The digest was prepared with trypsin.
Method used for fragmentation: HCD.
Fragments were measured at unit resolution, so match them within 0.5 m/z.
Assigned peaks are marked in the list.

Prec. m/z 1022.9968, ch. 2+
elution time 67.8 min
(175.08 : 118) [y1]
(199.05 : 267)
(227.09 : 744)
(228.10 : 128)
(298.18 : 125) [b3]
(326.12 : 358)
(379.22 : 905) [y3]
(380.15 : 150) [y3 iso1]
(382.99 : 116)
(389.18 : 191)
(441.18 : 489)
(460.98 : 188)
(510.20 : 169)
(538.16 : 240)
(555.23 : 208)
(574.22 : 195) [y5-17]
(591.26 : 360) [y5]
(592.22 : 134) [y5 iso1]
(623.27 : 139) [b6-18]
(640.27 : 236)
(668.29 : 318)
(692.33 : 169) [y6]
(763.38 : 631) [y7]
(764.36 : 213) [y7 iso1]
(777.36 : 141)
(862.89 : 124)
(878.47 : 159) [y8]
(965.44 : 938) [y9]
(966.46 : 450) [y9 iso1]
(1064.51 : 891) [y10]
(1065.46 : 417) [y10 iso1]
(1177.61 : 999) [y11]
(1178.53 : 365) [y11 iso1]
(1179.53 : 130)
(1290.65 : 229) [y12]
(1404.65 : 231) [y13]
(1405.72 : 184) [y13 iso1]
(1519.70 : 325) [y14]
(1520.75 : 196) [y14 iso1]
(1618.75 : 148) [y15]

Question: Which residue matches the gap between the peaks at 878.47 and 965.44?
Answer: The difference is 86.97, which corresponds to serine (S), residue mass 87.03.

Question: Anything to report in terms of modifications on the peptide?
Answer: No modification to report.

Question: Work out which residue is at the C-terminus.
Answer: Arginine, written R.

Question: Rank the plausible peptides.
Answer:
* AEPEVDNLLVSDATPDGFR (confident, 99%)